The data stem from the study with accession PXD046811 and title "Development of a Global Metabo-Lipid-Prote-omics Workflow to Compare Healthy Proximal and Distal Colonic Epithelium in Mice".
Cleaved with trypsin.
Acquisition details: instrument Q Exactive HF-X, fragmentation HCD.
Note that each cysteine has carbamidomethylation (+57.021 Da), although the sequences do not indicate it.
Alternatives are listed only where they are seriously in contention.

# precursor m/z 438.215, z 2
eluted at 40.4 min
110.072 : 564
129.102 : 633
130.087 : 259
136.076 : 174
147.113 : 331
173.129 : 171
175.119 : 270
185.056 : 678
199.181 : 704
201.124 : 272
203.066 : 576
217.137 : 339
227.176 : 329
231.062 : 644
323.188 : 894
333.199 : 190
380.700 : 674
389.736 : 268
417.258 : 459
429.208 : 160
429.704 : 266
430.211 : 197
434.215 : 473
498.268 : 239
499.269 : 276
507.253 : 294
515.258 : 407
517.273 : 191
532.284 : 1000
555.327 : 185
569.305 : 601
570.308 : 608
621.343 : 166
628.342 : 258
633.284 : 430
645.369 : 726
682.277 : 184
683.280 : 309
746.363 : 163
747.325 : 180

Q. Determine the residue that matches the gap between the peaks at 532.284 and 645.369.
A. The residue matching the gap of 113.085 is leucine or isoleucine (L/I), residue mass 113.084.

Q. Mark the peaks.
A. 147.113: y1 +K; 417.258: y3 +RN; 532.284: y4 +D; 645.369: y5 +L; 323.188: y5^2; 380.700: y6^2 +D; 231.062: b2 +DD; 129.102: y1-H2O; 130.087: y1-NH3; 515.258: y4-NH3; 628.342: y5-NH3; 203.066: a2; 429.208: precursor-H2O^2; 429.704: precursor-NH3^2

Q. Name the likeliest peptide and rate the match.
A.
1. DDLDRNK (confidence 0.99)

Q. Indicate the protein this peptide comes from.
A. Protein S100-A6 (S100a6, P14069), residues 58 to 64.

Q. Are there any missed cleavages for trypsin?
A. Missed after R5; count 1.

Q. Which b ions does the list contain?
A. b2.